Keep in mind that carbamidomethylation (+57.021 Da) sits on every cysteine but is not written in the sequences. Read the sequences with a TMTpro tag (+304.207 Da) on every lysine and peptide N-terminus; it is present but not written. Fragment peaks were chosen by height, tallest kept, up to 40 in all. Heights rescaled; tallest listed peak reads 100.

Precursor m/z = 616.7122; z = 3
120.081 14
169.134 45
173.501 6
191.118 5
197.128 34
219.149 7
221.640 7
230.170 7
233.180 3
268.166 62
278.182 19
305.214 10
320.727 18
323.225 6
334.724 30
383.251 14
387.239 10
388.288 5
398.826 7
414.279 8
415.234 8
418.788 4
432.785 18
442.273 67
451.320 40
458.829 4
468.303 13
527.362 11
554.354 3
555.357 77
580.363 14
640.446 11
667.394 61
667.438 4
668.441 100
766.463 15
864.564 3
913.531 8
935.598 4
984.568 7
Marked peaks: 451.320 = y1 +K; 580.363 = y2 +E; 667.394 = y3 +S; 766.463 = y4 +V; 913.531 = y5 +F; 984.568 = y6 +A; 442.273 = b1 +H; 221.640 = b1^2; 555.357 = b2 +L; 278.182 = b2^2; 668.441 = b3 +I; 334.724 = b3^2; 383.251 = b4^2 +P; 864.564 = b5 +V; 432.785 = b5^2; 935.598 = b6 +A; 468.303 = b6^2; 414.279 = a1; 527.362 = a2; 640.446 = a3; 169.134 = internal-PV-CO; 197.128 = internal-PV; 268.166 = internal-PVA; 415.234 = internal-PVAF; 120.081 = imm(F); 305.214 = tag ion
Candidate: HLIPVAFVSEK
Estimated probability: 99%
Next best: n/a
Mods: only the fixed ones
Chemical formula: C75[13C]14H144N16[15N]4O21
Theoretical neutral mass: 1847.1166 Da
Backbone bonds with an ion: 10 of 10
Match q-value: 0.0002

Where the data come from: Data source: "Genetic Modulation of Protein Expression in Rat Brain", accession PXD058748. Material from Rattus norvegicus was analysed. Experimental condition: material: whole brain. The peptides come from proteins digested with trypsin. Spectra were acquired by HCD fragmentation; the instrument was Orbitrap Fusion.